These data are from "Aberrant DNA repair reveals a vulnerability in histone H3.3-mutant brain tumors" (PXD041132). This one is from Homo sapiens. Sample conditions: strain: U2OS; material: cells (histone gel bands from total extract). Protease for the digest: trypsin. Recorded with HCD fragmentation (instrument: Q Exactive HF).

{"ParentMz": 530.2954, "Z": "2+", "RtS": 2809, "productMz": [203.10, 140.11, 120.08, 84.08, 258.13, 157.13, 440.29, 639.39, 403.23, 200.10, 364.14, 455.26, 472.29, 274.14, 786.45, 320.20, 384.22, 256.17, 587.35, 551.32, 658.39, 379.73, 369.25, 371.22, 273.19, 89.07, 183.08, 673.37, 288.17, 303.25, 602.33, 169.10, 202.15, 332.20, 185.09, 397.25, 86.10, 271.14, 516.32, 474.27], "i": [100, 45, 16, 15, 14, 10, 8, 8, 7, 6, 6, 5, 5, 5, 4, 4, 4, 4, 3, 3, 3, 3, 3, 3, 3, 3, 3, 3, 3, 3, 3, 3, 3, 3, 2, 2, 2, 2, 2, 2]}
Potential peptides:
1. AQAK[Propionyl]K[Propionyl]FAPS [0.90]
Modified residues: propionylation on K4 and propionylation on K5 | Elemental formula: C49H78N12O14 | Precursor mass error: +0.2 ppm | Intensity explained: 60% | Backbone bonds with an ion: 6 of 8 | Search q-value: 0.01 | From protein: SUMO-conjugating enzyme UBC9 (UBE2I, P63279) | Residues: 150-158 | Taxon: Homo sapiens | Measured neutral mass: 1058.576 Da
Peak assignments: immonium F 120.08, internal AP 169.10, b2-NH3 183.08, y2-H2O 185.09, b2 200.10, y2 203.10, internal AK[Propionyl] 256.17, b3 271.14, y3 274.14, b5 2+ 320.20, internal K[Propionyl]F 332.20, internal K[Propionyl]K[Propionyl] 369.25, internal QAK[Propionyl] 384.22, internal K[Propionyl]FA 403.23, internal AK[Propionyl]K[Propionyl] 440.29, b4 455.26, internal K[Propionyl]K[Propionyl]F 516.32, internal AK[Propionyl]K[Propionyl]F 587.35, b5 639.39, b6 786.45